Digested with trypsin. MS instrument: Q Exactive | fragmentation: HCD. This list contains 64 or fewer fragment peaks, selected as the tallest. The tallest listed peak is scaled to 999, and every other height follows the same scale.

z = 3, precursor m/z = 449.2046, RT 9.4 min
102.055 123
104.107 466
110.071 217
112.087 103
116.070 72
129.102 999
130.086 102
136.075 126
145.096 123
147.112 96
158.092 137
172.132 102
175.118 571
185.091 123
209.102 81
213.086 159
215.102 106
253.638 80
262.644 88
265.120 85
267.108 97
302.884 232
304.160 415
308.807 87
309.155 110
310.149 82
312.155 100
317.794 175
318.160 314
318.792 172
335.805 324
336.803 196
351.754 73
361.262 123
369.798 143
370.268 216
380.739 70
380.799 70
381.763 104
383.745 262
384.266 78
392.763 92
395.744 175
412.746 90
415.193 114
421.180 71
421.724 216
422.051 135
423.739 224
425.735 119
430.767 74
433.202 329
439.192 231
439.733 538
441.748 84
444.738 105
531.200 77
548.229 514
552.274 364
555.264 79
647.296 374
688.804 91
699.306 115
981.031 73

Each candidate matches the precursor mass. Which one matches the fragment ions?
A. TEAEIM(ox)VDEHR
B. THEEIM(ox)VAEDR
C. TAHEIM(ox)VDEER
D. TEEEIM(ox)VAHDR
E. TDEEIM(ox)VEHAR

TAHEIM(ox)VDEER (C). Matched fragment ions of the b and y series: 1 for A, 1 for B, 9 for C, 1 for D and 1 for E.

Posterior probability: 99%
Marked peaks:
102.06: immonium E
110.07: immonium H
112.09: immonium R-17
145.10: a2
158.09: y1-17
175.12: y1
304.16: y2
310.15: b3
415.19: y3-18
421.18: b4-18
433.20: y3
439.19: b4
531.20: y4-17
548.23: y4
552.27: b5
647.30: y5
699.31: b6